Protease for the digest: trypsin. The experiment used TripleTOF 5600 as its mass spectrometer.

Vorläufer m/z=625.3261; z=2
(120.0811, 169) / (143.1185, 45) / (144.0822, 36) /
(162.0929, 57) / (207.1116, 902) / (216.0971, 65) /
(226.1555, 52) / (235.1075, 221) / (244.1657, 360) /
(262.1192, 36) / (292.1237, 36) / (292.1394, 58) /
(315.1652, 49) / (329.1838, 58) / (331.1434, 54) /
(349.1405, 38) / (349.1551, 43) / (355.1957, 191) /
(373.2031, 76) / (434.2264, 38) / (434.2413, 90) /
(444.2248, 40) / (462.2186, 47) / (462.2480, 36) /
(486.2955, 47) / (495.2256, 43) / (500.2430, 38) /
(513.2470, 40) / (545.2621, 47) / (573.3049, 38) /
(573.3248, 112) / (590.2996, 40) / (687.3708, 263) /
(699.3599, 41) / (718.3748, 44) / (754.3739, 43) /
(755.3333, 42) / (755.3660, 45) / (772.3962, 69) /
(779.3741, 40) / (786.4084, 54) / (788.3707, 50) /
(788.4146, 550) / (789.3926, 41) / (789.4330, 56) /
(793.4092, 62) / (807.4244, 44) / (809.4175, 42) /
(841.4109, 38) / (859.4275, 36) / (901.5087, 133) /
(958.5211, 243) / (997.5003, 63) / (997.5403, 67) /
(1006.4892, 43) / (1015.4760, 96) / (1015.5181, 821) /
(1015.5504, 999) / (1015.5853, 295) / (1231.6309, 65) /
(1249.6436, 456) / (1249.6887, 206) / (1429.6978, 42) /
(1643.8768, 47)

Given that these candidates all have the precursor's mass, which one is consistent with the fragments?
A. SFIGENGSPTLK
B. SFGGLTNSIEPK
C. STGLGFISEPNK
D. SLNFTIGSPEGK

Option B. Counting the matched b and y ions gives 2 for A, 13 for B, 1 for C and 3 for D.

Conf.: 99%
Fragment matches: 1015.5504 (y10), 207.1116 (a2), 788.4146 (y7), 1249.6436 (p), 244.1657 (y2), 687.3708 (y6), 958.5211 (y9), 235.1075 (b2), 355.1957 (y3-18), 120.0811 (imm F), 901.5087 (y8), 573.3248 (y5), 373.2031 (y3), 997.5403 (y10-18), 216.0971 (int. TN), 329.1838 (int. LTN), 331.1434 (b4-18), 226.1555 (y2-18), 315.1652 (int. NSI), 545.2621 (b6-18), 486.2955 (y4), 349.1551 (b4), 1006.4892 (b10), 444.2248 (b5-18), 573.3049 (y11-17(2+)), 262.1192 (int. FGG), 292.1237 (b3), 859.4275 (b9-18)